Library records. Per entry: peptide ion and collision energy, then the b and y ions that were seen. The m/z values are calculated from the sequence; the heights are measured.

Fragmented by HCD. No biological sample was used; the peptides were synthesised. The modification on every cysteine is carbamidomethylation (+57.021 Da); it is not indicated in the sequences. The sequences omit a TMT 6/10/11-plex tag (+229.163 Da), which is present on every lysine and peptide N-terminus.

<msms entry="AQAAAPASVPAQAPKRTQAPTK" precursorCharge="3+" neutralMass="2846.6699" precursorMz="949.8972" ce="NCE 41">
<peaks>
  <peak mz="301.207" intensity="500" ion="b1"/>
  <peak mz="376.276" intensity="210" ion="y1"/>
  <peak mz="429.266" intensity="680" ion="b2"/>
  <peak mz="500.303" intensity="640" ion="b3"/>
  <peak mz="571.340" intensity="1000" ion="b4"/>
  <peak mz="574.376" intensity="260" ion="y3"/>
  <peak mz="642.377" intensity="890" ion="b5"/>
  <peak mz="645.413" intensity="120" ion="y4"/>
  <peak mz="742.969" intensity="90" ion="y9 2+"/>
  <peak mz="773.472" intensity="40" ion="y5"/>
  <peak mz="810.467" intensity="100" ion="b7"/>
  <peak mz="874.520" intensity="70" ion="y6"/>
  <peak mz="897.499" intensity="170" ion="b8"/>
  <peak mz="926.562" intensity="270" ion="y13 2+"/>
  <peak mz="976.096" intensity="40" ion="y14 2+"/>
  <peak mz="996.568" intensity="110" ion="b9"/>
  <peak mz="1019.612" intensity="70" ion="y15 2+"/>
  <peak mz="1103.657" intensity="190" ion="y17 2+"/>
  <peak mz="1484.931" intensity="60" ion="y9"/>
  <peak mz="1852.117" intensity="40" ion="y13"/>
</peaks>
</msms>

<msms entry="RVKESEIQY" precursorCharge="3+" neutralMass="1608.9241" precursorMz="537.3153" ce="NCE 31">
<peaks>
  <peak mz="182.081" intensity="235" ion="y1"/>
  <peak mz="310.140" intensity="59" ion="y2"/>
  <peak mz="421.802" intensity="15" ion="b3 2+"/>
  <peak mz="486.324" intensity="118" ion="b4 2+"/>
  <peak mz="529.840" intensity="44" ion="b5 2+"/>
  <peak mz="594.361" intensity="1000" ion="b6 2+"/>
  <peak mz="650.903" intensity="676" ion="b7 2+"/>
  <peak mz="714.932" intensity="632" ion="b8 2+"/>
  <peak mz="1187.715" intensity="29" ion="b6"/>
</peaks>
</msms>

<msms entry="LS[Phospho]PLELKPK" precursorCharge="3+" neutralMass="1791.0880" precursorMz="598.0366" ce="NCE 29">
<peaks>
  <peak mz="343.254" intensity="40" ion="b1"/>
  <peak mz="376.276" intensity="10" ion="y1"/>
  <peak mz="415.797" intensity="50" ion="y3 2+"/>
  <peak mz="472.339" intensity="170" ion="y4 2+"/>
  <peak mz="473.328" intensity="140" ion="y2"/>
  <peak mz="510.253" intensity="190" ion="b2"/>
  <peak mz="536.860" intensity="60" ion="y5 2+"/>
  <peak mz="641.929" intensity="1000" ion="y7 2+"/>
  <peak mz="660.391" intensity="120" ion="b7 2+"/>
  <peak mz="720.389" intensity="10" ion="b4"/>
  <peak mz="725.428" intensity="20" ion="y8 2+"/>
  <peak mz="849.432" intensity="30" ion="b5"/>
  <peak mz="962.516" intensity="10" ion="b6"/>
</peaks>
</msms>

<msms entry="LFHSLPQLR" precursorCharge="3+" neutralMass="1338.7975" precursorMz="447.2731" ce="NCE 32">
<peaks>
  <peak mz="175.119" intensity="90" ion="y1"/>
  <peak mz="257.161" intensity="140" ion="y4 2+"/>
  <peak mz="288.203" intensity="30" ion="y2"/>
  <peak mz="314.194" intensity="440" ion="b3 2+"/>
  <peak mz="343.254" intensity="140" ion="b1"/>
  <peak mz="357.710" intensity="430" ion="b4 2+"/>
  <peak mz="414.252" intensity="40" ion="b5 2+"/>
  <peak mz="416.262" intensity="60" ion="y3"/>
  <peak mz="425.748" intensity="10" ion="y7 2+"/>
  <peak mz="490.323" intensity="540" ion="b2"/>
  <peak mz="513.314" intensity="1000" ion="y4"/>
  <peak mz="626.398" intensity="130" ion="y5"/>
  <peak mz="627.382" intensity="110" ion="b3"/>
  <peak mz="713.430" intensity="280" ion="y6"/>
  <peak mz="714.414" intensity="160" ion="b4"/>
  <peak mz="827.498" intensity="30" ion="b5"/>
</peaks>
</msms>

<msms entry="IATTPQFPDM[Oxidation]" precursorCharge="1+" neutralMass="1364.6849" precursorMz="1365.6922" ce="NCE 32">
<peaks>
  <peak mz="166.053" intensity="10" ion="y1"/>
  <peak mz="281.080" intensity="30" ion="y2"/>
  <peak mz="343.254" intensity="200" ion="b1"/>
  <peak mz="378.133" intensity="270" ion="y3"/>
  <peak mz="414.291" intensity="270" ion="b2"/>
  <peak mz="515.339" intensity="430" ion="b3"/>
  <peak mz="525.201" intensity="190" ion="y4"/>
  <peak mz="616.387" intensity="1000" ion="b4"/>
  <peak mz="713.440" intensity="10" ion="b5"/>
  <peak mz="750.313" intensity="190" ion="y6"/>
  <peak mz="841.498" intensity="610" ion="b6"/>
  <peak mz="851.360" intensity="20" ion="y7"/>
  <peak mz="988.567" intensity="600" ion="b7"/>
  <peak mz="1200.646" intensity="160" ion="b9"/>
</peaks>
</msms>

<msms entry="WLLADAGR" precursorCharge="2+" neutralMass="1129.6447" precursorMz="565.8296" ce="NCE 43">
<peaks>
  <peak mz="175.119" intensity="320" ion="y1"/>
  <peak mz="232.140" intensity="40" ion="y2"/>
  <peak mz="303.178" intensity="1000" ion="y3"/>
  <peak mz="416.250" intensity="310" ion="b1"/>
  <peak mz="418.204" intensity="50" ion="y4"/>
  <peak mz="489.242" intensity="50" ion="y5"/>
  <peak mz="529.334" intensity="310" ion="b2"/>
  <peak mz="602.326" intensity="70" ion="y6"/>
  <peak mz="642.418" intensity="170" ion="b3"/>
  <peak mz="713.455" intensity="70" ion="b4"/>
  <peak mz="715.410" intensity="110" ion="y7"/>
  <peak mz="828.482" intensity="280" ion="b5"/>
  <peak mz="899.519" intensity="20" ion="b6"/>
</peaks>
</msms>

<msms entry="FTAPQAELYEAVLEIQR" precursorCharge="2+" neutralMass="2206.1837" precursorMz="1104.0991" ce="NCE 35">
<peaks>
  <peak mz="175.119" intensity="290" ion="y1"/>
  <peak mz="303.178" intensity="70" ion="y2"/>
  <peak mz="377.239" intensity="400" ion="b1"/>
  <peak mz="416.262" intensity="250" ion="y3"/>
  <peak mz="478.286" intensity="690" ion="b2"/>
  <peak mz="545.304" intensity="90" ion="y4"/>
  <peak mz="549.323" intensity="800" ion="b3"/>
  <peak mz="646.376" intensity="40" ion="b4"/>
  <peak mz="658.388" intensity="130" ion="y5"/>
  <peak mz="757.457" intensity="50" ion="y6"/>
  <peak mz="774.435" intensity="180" ion="b5"/>
  <peak mz="828.494" intensity="240" ion="y7"/>
  <peak mz="845.472" intensity="110" ion="b6"/>
  <peak mz="957.536" intensity="130" ion="y8"/>
  <peak mz="974.514" intensity="250" ion="b7"/>
  <peak mz="1087.599" intensity="240" ion="b8"/>
  <peak mz="1120.600" intensity="170" ion="y9"/>
  <peak mz="1233.684" intensity="270" ion="y10"/>
  <peak mz="1250.662" intensity="50" ion="b9"/>
  <peak mz="1362.726" intensity="170" ion="y11"/>
  <peak mz="1379.704" intensity="140" ion="b10"/>
  <peak mz="1433.763" intensity="200" ion="y12"/>
  <peak mz="1450.742" intensity="100" ion="b11"/>
  <peak mz="1549.810" intensity="90" ion="b12"/>
  <peak mz="1561.822" intensity="90" ion="y13"/>
  <peak mz="1658.875" intensity="1000" ion="y14"/>
  <peak mz="1729.912" intensity="190" ion="y15"/>
  <peak mz="1830.960" intensity="220" ion="y16"/>
</peaks>
</msms>

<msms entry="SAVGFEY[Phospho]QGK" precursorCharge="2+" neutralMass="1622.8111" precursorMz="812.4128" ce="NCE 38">
<peaks>
  <peak mz="317.202" intensity="610" ion="b1"/>
  <peak mz="376.276" intensity="340" ion="y1"/>
  <peak mz="388.239" intensity="1000" ion="b2"/>
  <peak mz="433.297" intensity="520" ion="y2"/>
  <peak mz="487.308" intensity="670" ion="b3"/>
  <peak mz="544.329" intensity="390" ion="b4"/>
  <peak mz="561.356" intensity="220" ion="y3"/>
  <peak mz="691.398" intensity="180" ion="b5"/>
  <peak mz="804.385" intensity="190" ion="y4"/>
  <peak mz="820.440" intensity="230" ion="b6"/>
  <peak mz="933.428" intensity="50" ion="y5"/>
  <peak mz="1063.470" intensity="70" ion="b7"/>
  <peak mz="1080.496" intensity="90" ion="y6"/>
  <peak mz="1137.518" intensity="250" ion="y7"/>
  <peak mz="1191.528" intensity="60" ion="b8"/>
  <peak mz="1236.586" intensity="80" ion="y8"/>
  <peak mz="1248.550" intensity="40" ion="b9"/>
  <peak mz="1307.623" intensity="60" ion="y9"/>
</peaks>
</msms>

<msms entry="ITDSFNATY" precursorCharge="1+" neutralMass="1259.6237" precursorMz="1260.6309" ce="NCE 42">
<peaks>
  <peak mz="182.081" intensity="20" ion="y1"/>
  <peak mz="283.129" intensity="20" ion="y2"/>
  <peak mz="343.254" intensity="420" ion="b1"/>
  <peak mz="444.302" intensity="160" ion="b2"/>
  <peak mz="559.329" intensity="1000" ion="b3"/>
  <peak mz="646.361" intensity="250" ion="b4"/>
  <peak mz="793.429" intensity="70" ion="b5"/>
  <peak mz="907.472" intensity="90" ion="b6"/>
</peaks>
</msms>